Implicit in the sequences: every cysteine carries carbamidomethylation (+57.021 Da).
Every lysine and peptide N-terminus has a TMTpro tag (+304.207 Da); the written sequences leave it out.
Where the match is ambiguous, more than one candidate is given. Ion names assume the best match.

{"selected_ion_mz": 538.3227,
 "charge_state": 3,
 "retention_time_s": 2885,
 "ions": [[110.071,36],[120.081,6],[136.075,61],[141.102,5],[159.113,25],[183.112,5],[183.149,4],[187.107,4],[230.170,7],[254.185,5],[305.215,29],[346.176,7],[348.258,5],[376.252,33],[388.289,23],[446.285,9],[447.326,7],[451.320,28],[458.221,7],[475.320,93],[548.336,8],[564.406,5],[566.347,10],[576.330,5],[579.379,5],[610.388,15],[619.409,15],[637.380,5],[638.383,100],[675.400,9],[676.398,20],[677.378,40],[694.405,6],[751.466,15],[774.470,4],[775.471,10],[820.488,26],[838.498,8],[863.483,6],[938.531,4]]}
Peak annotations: nothing assigned
Best candidate: unidentified

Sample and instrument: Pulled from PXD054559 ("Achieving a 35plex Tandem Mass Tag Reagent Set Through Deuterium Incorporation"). This one is from Homo sapiens. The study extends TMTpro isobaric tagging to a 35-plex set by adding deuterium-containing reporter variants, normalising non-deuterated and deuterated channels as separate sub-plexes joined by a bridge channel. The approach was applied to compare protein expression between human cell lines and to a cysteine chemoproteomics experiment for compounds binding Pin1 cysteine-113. Sample details: material: cells. Protease used: trypsin. Dissociation method: HCD.